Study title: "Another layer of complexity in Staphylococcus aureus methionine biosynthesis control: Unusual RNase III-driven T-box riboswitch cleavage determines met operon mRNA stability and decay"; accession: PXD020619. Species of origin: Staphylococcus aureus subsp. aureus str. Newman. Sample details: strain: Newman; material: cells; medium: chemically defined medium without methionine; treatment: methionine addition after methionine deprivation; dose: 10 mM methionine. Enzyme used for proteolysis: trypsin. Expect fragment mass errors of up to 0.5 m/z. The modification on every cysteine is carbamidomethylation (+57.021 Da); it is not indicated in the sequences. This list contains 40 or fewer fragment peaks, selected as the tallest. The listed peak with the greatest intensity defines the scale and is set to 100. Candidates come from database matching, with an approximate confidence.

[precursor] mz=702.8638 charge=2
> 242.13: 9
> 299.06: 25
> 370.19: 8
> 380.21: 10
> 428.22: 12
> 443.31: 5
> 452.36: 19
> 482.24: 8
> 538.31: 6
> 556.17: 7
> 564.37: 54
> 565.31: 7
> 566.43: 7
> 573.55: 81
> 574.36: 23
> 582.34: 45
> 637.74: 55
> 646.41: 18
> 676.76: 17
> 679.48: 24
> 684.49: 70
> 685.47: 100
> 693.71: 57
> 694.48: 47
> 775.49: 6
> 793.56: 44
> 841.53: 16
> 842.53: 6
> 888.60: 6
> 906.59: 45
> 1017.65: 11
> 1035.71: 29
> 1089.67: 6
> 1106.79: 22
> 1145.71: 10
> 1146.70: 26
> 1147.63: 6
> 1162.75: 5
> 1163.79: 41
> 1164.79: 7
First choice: LQQELNDK[Label:13C(6)15N(2)]ENR[Label:13C(6)15N(4)]
Probability correct: 99%
Formula: C44[13C]12H95N13[15N]6O22
Calculated mass: 1403.7124 Da
Bonds covered: 9 of 10
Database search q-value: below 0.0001
Order not fixed by the main ion series: N10-R11
Ions assigned:
precursor-18(2+)	693.71
y4	564.37
y9(2+)	582.34
y7	906.59
y6	793.56
y9	1163.79
y8	1035.71
y9-17	1146.70
y2	299.06
y5	679.48
b9	1106.79
y10(2+)	646.41
b7	841.53
y3	428.22
y8-18	1017.65
y9-18	1145.71
b2	242.13
b3	370.19
b4-17	482.24
y9 13C	1164.79
y4 13C	565.31
y7-18	888.60
y6-18	775.49
y9-17 13C	1147.63
b7 13C	842.53
b9-17	1089.67